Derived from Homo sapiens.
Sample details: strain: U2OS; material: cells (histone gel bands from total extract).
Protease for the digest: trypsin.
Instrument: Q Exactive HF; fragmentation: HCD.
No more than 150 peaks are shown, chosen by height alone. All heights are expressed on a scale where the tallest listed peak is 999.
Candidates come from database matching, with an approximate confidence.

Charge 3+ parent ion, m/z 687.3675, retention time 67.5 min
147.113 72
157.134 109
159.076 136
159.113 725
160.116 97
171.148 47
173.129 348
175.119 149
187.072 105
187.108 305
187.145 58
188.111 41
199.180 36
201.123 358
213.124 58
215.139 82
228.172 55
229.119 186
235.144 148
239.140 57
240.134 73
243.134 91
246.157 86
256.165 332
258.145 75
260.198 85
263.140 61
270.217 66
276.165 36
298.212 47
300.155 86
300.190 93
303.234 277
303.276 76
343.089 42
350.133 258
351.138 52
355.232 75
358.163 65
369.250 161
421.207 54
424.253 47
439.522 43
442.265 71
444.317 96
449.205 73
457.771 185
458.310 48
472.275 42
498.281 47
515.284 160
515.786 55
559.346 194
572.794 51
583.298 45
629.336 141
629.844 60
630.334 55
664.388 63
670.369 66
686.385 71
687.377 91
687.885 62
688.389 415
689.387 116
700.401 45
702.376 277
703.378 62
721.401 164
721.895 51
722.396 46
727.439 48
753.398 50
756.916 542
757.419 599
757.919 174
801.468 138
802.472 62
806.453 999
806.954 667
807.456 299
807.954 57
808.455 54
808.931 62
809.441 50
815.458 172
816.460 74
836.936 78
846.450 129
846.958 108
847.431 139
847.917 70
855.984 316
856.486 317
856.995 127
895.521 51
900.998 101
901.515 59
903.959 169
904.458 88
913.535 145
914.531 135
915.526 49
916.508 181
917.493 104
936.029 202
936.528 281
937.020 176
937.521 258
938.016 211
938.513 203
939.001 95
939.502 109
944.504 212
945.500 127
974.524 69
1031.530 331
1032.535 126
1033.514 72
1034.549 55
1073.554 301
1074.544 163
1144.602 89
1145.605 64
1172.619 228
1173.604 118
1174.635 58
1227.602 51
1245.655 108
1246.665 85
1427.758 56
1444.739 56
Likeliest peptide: GEYVVAK[+56.0262]LDDLVNWARR 0.90
Modified residues: propionylation on K7; Chemical formula: C93H146N26O27; Explained intensity: 38%; Cleavages seen: 11 of 16; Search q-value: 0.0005; Protein: NADH dehydrogenase [ubiquinone] iron-sulfur protein 7, mitochondrial (NDUFS7, O75251); Protein positions: 60-76; Taxon: Homo sapiens
Identified fragments:
159.076 a2
175.119 y1
187.072 b2
350.133 b3
351.138 b3 iso1
355.232 internal-VAK[+56.0262]
369.250 internal-AK[+56.0262]L
421.207 a4
449.205 b4
457.771 y7 2+
515.284 y8 2+
515.786 y8 2+ iso1
572.794 y9 2+
629.336 y10 2+
702.376 y5
703.378 y5 iso1
721.401 y11 2+
756.916 y12 2+
757.419 y12 2+ iso1
757.919 y12 2+ iso2
806.453 y13 2+
806.954 y13 2+ iso1
807.456 y13 2+ iso2
807.954 y13 2+ iso3
855.984 y14 2+
856.486 y14 2+ iso1
856.995 y14 2+ iso2
916.508 b8
1031.530 b9
1032.535 b9 iso1
1144.602 y9
1145.605 y9 iso1